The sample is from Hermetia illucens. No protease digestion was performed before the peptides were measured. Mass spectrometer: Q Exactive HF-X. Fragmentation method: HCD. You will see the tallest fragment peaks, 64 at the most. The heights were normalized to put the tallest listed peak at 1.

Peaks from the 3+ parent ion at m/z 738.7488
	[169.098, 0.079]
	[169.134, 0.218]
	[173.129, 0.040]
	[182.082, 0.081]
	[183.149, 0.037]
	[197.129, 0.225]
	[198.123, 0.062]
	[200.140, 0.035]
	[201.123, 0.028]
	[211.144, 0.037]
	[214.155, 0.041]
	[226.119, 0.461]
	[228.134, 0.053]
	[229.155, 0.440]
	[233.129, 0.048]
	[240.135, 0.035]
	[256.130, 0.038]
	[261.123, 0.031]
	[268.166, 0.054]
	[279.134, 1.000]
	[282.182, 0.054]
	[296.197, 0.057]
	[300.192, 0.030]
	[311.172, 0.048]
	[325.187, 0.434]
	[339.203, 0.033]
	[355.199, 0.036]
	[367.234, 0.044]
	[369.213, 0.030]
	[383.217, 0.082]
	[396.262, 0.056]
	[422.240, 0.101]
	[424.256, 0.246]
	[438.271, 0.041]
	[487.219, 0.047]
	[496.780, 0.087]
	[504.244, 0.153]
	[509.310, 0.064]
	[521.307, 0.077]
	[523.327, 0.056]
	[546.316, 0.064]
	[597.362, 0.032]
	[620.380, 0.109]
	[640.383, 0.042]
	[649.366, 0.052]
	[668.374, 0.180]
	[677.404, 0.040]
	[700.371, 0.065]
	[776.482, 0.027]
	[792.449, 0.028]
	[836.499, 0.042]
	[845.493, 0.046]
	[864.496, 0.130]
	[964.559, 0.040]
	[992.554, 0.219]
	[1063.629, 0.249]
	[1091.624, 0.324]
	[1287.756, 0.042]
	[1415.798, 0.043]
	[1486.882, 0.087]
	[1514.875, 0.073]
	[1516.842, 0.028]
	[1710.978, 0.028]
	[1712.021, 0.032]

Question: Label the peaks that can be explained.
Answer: 173.129: a2, 182.082: y1, 201.123: b2, 261.123: y2-H2O, 279.134: y2, 296.197: int. VPV, 325.187: int. PVQ, 383.217: b7^2, 422.240: int. PVPQ, 424.256: int. VPVQ, 487.219: y4-NH3, 496.780: b9^2, 504.244: y4, 521.307: int. PVPVQ, 546.316: b10^2, 620.380: int. PVPVQV, 640.383: a6, 668.374: b6, 700.371: y6, 836.499: a8, 864.496: b8, 964.559: a9, 992.554: b9, 1063.629: a10, 1091.624: b10, 1287.756: b12, 1415.798: b13, 1486.882: a14, 1514.875: b14, 1710.978: b16

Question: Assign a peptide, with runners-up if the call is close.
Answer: TVDRPVPVQVPVQVPVPQPY
Confidence in the match: firm

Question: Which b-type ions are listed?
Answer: b2, b6, b7, b8, b9, b10, b12, b13, b14 and b16.